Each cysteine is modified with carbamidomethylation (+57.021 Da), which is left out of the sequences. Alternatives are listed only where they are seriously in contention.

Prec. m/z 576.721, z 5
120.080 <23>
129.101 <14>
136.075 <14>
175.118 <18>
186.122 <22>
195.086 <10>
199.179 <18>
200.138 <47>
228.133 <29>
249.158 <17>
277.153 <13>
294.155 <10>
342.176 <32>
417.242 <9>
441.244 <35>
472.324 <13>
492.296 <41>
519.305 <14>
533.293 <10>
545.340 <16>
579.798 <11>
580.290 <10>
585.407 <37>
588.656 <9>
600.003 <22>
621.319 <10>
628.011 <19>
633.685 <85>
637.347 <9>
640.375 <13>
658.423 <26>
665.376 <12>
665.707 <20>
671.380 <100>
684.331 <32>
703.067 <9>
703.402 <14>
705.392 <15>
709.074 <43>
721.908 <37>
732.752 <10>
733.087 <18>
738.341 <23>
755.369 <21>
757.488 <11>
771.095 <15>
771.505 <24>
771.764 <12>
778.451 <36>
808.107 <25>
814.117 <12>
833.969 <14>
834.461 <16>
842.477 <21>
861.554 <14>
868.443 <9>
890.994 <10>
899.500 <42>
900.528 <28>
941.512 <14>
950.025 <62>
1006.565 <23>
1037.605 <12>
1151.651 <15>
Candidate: NINVQDALLTNQLYKNHELLKLER
Estimated confidence: 99%
Alternative assignments: none close
Monoisotopic mass: 2878.5665 Da | Intensity explained: 68% | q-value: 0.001 | Protein: Transcription regulatory protein SNF2 (SNF2, P22082) | Taxon: Saccharomyces cerevisiae | Neutral mass: 2878.569 Da | Order taken from the database: N1-I2, H17-E18, L22-E23
Labelled peaks: {"y16+++": 671.380, "y15+++": 633.685, "y15++": 950.025, "a2+": 200.138, "y17+++": 709.074, "y14++": 899.500, "y11++": 721.908, "y12++": 778.451, "b4+": 441.244, "b6+": 684.331, "b3+": 342.176, "b2+": 228.133, "y5+": 658.423, "y6+": 771.505, "y16++": 1006.565, "b7-NH3+": 738.341, "y14+++": 600.003, "b7+": 755.369, "y13++": 842.477, "y1+": 175.118, "y18+++ isotope": 733.087, "int(LY-CO)": 249.158, "y4+": 545.340, "y19+++": 771.095, "y9+": 1151.651, "y15-NH3++": 941.512, "immonium Y": 136.075, "y13-NH3++": 833.969, "y8++": 519.305, "int(LY)": 277.153, "y10++": 640.375, "y8+": 1037.605, "y18+++": 732.752, "y14-NH3++": 890.994, "y3+": 417.242, "b8+": 868.443}

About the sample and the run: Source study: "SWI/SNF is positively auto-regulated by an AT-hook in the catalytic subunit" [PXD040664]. Sampled organism(s): Saccharomyces cerevisiae. Experimental condition: material: purified SWI/SNF complex bound to nucleosomes; treatment: BS3 crosslinking; dose: 115 uM BS3; time: 2 h crosslinking. Digestion protease: trypsin. Instrument: LTQ Orbitrap Elite (fragmentation by HCD).